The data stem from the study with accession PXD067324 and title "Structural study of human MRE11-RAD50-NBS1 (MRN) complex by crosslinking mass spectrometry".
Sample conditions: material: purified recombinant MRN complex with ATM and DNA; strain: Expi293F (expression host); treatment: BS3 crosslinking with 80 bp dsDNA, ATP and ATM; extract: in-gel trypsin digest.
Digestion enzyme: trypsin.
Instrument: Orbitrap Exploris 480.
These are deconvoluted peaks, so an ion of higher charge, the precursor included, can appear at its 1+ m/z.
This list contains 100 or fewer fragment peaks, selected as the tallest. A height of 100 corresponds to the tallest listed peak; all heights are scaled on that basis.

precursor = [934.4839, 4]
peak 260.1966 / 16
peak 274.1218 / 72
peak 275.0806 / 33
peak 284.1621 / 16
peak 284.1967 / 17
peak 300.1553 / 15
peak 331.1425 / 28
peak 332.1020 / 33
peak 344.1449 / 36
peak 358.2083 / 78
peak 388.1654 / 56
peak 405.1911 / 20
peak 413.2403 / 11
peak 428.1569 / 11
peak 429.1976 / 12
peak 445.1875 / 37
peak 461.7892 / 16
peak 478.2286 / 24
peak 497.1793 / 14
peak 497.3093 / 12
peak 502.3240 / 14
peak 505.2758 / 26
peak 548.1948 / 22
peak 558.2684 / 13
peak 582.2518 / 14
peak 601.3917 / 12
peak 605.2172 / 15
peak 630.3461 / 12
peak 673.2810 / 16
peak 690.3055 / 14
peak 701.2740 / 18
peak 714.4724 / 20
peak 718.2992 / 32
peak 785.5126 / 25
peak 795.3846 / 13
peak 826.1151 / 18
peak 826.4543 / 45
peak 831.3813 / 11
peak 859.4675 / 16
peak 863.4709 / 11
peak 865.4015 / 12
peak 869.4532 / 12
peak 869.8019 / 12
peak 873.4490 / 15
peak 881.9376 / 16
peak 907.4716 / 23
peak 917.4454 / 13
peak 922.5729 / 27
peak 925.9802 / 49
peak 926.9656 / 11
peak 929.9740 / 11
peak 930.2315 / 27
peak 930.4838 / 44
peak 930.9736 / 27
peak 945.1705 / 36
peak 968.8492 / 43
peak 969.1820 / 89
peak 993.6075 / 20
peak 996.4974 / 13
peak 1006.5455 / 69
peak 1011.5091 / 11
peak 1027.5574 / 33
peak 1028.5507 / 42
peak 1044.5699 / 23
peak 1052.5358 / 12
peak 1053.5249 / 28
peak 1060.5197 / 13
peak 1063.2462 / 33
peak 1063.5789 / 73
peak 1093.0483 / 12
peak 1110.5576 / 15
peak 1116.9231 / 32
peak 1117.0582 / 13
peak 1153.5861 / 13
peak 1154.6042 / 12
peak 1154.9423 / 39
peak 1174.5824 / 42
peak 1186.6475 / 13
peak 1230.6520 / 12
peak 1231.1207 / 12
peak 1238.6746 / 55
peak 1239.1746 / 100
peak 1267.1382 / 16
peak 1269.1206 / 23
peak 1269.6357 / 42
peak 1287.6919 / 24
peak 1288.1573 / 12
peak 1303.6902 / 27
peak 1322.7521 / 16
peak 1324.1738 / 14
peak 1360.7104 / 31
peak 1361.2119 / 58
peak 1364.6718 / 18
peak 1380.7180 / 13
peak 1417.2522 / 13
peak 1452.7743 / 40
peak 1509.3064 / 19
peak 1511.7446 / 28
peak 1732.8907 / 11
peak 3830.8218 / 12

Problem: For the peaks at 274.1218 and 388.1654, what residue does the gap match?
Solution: The interval measures 114.0436 and matches asparagine (N), residue mass 114.0429.

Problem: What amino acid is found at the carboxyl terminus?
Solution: It is lysine (K).

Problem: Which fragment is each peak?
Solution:
260.1966  y2 +IK
502.3240  y4 +EI
601.3917  y5 +V
714.4724  y6 +L
785.5126  y7 +A
922.5729  y8 +H
461.7892  y8^2
993.6075  y9 +A
497.3093  y9^2
1238.6746  y22^2
826.1151  y22^3
1360.7104  y24^2 +DE
907.4716  y24^3
1417.2522  y25^2 +L
945.1705  y25^3
1452.7743  y26^2 +A
968.8492  y26^3
1509.3064  y27^2 +I
1006.5455  y27^3
1063.2462  y29^3 +GI
1154.6042  y31^3 +NC[+57.0215]
274.1218  b2 +C[+57.0215]L
388.1654  b3 +N
548.1948  b4 +C[+57.0215]
605.2172  b5 +G
718.2992  b6 +I
831.3813  b7 +I
701.2740  b6-NH3
690.3055  a6
929.9740  p-H2O^4
930.2315  p-NH3^4
284.1967  int(GII)
300.1553  int(ALD)
331.1425  int(C[+57.0215]GI)
332.1020  int(NC[+57.0215]G)
413.2403  int(IALD)
429.1976  int(ALDE)
445.1875  int(LNC[+57.0215]G)
826.4543  y22^3 isotope
930.4838  p-NH3^4 isotope
969.1820  y26^3 isotope
1063.5789  y29^3 isotope
1154.9423  y31^3 isotope
1239.1746  y22^2 isotope
1361.2119  y24^2 isotope

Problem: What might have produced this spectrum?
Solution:
* C[+57.0215]LNC[+57.0215]GIIALDEPTTNLDRENIESLAHALVEIIK	99%

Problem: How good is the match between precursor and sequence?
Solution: The m/z should be 934.4828 in theory, so the error is +1.2 ppm.

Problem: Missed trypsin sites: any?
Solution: The enzyme failed to cut after R18, giving a count of 1.

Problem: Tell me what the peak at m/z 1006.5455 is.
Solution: The signal at m/z 1006.5455 corresponds to y27^3, namely the last 27 residues (IALDEPTTNLDRENIESLAHALVEIIK), charge 3+.

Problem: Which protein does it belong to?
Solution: DNA repair protein RAD50 (RAD50, Q92878), residues 1222 to 1254.